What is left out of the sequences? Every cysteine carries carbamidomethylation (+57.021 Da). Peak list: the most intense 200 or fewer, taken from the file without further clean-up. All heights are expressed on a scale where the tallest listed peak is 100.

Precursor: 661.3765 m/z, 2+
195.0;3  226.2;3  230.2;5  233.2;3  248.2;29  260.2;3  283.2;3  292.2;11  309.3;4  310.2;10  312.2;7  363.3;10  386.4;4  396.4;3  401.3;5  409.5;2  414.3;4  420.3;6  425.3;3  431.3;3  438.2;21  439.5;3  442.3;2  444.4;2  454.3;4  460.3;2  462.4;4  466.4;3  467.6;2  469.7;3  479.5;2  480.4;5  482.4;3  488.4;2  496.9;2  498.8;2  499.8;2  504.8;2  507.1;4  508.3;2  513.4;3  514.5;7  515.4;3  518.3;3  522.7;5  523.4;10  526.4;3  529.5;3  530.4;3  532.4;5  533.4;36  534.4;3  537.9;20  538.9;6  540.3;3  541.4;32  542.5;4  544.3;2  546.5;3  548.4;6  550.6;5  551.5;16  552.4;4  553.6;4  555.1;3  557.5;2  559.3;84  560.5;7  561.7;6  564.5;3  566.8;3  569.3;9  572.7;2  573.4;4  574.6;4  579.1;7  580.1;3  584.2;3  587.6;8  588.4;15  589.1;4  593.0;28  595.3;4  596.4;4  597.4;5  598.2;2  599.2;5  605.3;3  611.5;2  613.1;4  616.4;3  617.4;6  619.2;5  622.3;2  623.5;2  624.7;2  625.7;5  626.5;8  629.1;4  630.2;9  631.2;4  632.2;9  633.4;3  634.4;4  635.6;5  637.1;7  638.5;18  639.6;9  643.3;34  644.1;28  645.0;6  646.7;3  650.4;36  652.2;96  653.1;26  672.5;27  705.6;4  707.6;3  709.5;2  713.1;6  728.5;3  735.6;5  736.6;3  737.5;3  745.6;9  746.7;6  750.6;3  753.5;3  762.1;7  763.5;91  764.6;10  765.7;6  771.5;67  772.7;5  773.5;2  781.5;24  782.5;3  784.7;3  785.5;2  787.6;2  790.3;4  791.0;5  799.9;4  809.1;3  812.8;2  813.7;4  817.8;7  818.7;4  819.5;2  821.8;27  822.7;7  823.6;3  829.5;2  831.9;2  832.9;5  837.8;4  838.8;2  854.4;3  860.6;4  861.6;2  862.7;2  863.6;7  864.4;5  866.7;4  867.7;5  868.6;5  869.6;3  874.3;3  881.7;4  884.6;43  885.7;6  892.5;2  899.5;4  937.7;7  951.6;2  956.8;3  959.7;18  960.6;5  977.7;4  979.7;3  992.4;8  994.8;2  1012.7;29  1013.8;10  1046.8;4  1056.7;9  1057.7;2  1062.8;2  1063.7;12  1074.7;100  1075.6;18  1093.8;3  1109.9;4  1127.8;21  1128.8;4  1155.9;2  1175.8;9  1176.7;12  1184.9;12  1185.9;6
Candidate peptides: {"HGDKIVLPVDTK": "99%"}
Modified residues: none; Monoisotopic mass: 1320.7402 Da; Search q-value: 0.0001; Protein's organism: Staphylococcus aureus; Neutral mass: 1320.738 Da; Order not fixed by the main ion series: none
Peak assignments:
* 248.2 = y_2
* 363.3 = y_3
* 462.4 = y_4
* 559.3 = y_5
* 672.5 = y_6
* 771.5 = y_7
* 884.6 = y_8
* 1012.7 = y_9
* 1127.8 = y_10
* 1184.9 = y_11
* 593.0 = y_11++
* 310.2 = b_3
* 438.2 = b_4
* 551.5 = b_5
* 650.4 = b_6
* 763.5 = b_7
* 860.6 = b_8
* 959.7 = b_9
* 1074.7 = b_10
* 537.9 = b_10++
* 1175.8 = b_11
* 588.4 = b_11++
* 541.4 = y_5-H2O
* 753.5 = y_7-H2O
* 292.2 = b_3-H2O
* 533.4 = b_5-H2O
* 745.6 = b_7-H2O
* 1056.7 = b_10-H2O
* 523.4 = a_5
* 652.2 = precursor-H2O++
* 542.5 = y_5-H2O 13C
* 552.4 = b_5 13C
* 560.5 = y_5 13C
* 764.6 = b_7 13C
* 772.7 = y_7 13C
* 861.6 = b_8 13C
* 885.7 = y_8 13C
* 960.6 = b_9 13C
* 1013.8 = y_9 13C
* 1075.6 = b_10 13C
* 1128.8 = y_10 13C
* 1185.9 = y_11 13C

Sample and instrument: Sample source (organism): Staphylococcus aureus subsp. aureus str. Newman. The proteins had been digested by trypsin. The data were collected using CID fragmentation. Low-resolution MS/MS; allow 0.5 m/z on fragment masses.